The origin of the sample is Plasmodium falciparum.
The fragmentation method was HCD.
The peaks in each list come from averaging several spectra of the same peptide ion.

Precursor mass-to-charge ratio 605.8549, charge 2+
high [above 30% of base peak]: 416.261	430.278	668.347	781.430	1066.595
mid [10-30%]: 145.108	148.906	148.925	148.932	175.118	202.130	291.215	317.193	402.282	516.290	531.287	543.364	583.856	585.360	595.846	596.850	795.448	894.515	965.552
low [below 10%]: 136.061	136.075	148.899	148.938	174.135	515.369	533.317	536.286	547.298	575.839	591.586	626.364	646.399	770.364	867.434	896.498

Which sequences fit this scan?
  [+144.1021]-TALIHDGLAR (confident)

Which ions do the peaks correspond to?
tag ion 145.11, y1 175.12, b2 317.19, a3 402.28, y4 416.26, b3 430.28, a4 515.37, y5 531.29, b4 543.36, prec-H2O^2+ 596.85, y6 668.35, y7 781.43, b6 795.45, y8 894.52, b8 965.55

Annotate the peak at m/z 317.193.
You are looking at b2 at m/z 317.193, which corresponds to the first 2 residues (TA), charge 1+.

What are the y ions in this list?
y1, y4, y5, y6, y7 and y8.

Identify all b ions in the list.
b2, b3, b4, b6 and b8.